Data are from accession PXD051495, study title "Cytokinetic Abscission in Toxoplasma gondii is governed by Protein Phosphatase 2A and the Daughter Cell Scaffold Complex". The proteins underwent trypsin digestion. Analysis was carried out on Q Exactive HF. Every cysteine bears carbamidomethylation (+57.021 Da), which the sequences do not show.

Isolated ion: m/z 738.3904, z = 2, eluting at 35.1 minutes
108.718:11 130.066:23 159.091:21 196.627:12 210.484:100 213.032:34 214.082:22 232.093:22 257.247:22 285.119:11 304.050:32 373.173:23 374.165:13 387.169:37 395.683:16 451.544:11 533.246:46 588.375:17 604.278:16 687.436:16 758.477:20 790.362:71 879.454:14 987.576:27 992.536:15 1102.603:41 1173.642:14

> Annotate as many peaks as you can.
214.08 is b3-H2O, 232.09 is b3, 285.12 is b4-H2O, 374.17 is b5, 588.38 is y5, 687.44 is y6, 758.48 is y7, 987.58 is y9, 1102.60 is y10, 1173.64 is y11

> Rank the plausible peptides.
SGSAADTQAVTQIVK
Est. probability: 99%

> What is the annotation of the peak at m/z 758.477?
At m/z 758.477 the ion is y7, which denotes the last 7 residues (AVTQIVK), charge 1+.

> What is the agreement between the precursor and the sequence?
Expected m/z 738.3886; deviation +2.4 ppm.

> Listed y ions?
y5, y6, y7, y9, y10 and y11.